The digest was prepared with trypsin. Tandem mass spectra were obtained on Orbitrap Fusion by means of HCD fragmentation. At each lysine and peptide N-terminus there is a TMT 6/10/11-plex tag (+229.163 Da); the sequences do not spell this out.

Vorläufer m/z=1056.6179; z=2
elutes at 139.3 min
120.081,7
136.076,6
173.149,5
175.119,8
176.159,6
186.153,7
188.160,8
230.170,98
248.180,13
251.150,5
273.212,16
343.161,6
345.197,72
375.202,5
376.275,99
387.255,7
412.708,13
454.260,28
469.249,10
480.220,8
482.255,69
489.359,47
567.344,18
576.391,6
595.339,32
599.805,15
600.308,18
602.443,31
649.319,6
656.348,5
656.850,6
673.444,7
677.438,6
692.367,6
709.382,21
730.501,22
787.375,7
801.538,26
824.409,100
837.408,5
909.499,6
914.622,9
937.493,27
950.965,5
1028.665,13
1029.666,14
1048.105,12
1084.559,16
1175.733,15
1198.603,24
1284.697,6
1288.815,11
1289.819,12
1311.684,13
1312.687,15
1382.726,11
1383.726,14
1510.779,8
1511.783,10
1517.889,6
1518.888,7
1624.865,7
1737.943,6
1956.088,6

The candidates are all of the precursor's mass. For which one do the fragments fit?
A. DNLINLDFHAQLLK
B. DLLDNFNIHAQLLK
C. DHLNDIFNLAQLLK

C, that is, DHLNDIFNLAQLLK.

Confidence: confident
Peak labels: 824.409: b5; 376.275: y1; 230.170: tag ion; 345.197: b1; 482.255: b2; 489.359: y2; 595.339: b3; 602.443: y3; 454.260: a2; 937.493: b6; 801.538: y5; 1198.603: b8; 730.501: y4; 709.382: b4; 600.308: b8²⁺ isotope; 567.344: a3; 1084.559: b7; 1175.733: y8; 599.805: b8²⁺; 1312.687: b9 isotope; 1029.666: y7 isotope; 1383.726: b10 isotope; 1028.665: y7; 1311.684: b9; 1289.819: y9 isotope; 1048.105: p-NH3²⁺; 1382.726: b10; 1288.815: y9; 1511.783: b11 isotope; 914.622: y6; 1510.779: b11; 480.220: int(HLND); 120.081: imm(F); 1518.888: y11 isotope; 656.850: b9²⁺ isotope; 343.161: int(LND); 1517.889: y11; 909.499: a6; 375.202: int(IFN); 251.150: int(HL); 656.348: b9²⁺